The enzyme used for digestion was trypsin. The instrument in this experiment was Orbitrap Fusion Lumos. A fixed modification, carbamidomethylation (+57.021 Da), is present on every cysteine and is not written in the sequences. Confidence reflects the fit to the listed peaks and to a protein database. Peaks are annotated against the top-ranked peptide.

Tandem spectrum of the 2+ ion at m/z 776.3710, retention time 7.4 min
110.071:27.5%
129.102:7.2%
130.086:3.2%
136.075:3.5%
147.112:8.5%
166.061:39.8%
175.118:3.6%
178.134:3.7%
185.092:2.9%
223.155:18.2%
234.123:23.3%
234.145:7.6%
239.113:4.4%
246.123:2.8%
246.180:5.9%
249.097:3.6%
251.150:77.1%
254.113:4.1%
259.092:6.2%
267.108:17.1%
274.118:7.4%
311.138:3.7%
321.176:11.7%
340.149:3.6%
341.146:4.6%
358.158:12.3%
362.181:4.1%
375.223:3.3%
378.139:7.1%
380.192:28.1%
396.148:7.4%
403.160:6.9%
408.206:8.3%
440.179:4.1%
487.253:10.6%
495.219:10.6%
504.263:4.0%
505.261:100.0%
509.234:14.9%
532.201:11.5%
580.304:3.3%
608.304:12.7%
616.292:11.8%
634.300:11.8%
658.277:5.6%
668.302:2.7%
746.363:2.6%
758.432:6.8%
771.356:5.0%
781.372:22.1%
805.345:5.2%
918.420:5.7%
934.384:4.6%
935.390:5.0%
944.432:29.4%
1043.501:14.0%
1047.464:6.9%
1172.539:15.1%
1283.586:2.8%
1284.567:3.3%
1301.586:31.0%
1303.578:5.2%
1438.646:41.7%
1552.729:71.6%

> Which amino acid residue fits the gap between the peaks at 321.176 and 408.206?
Here the gap is 87.030, a match for serine (S) with its residue mass of 87.032.

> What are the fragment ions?
147.112 (y1), 234.145 (y2), 321.176 (y3), 408.206 (y4), 505.261 (y5), 634.300 (y6), 781.372 (y7), 944.432 (y8), 1043.501 (y9), 1172.539 (y10), 1301.586 (y11), 1438.646 (y12), 251.150 (b2), 380.192 (b3), 509.234 (b4), 608.304 (b5), 1047.464 (b8), 129.102 (y1-H2O), 130.086 (y1-NH3), 487.253 (y5-H2O), 1283.586 (y11-H2O), 1284.567 (y11-NH3), 362.181 (b3-H2O), 223.155 (a2), 580.304 (a5), 185.092 (internal PS), 239.113 (internal HE-CO), 249.097 (internal HE-H2O), 259.092 (internal EE), 267.108 (internal HE), 311.138 (internal YF), 340.149 (internal EEV-H2O), 358.158 (internal EEV), 378.139 (internal HEE-H2O), 396.148 (internal HEE), 440.179 (internal YFE), 495.219 (internal HEEV), 110.071 (imm. H), 136.075 (imm. Y)

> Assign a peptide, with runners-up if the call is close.
IHEEVYFEPSSSK
Confidence: secure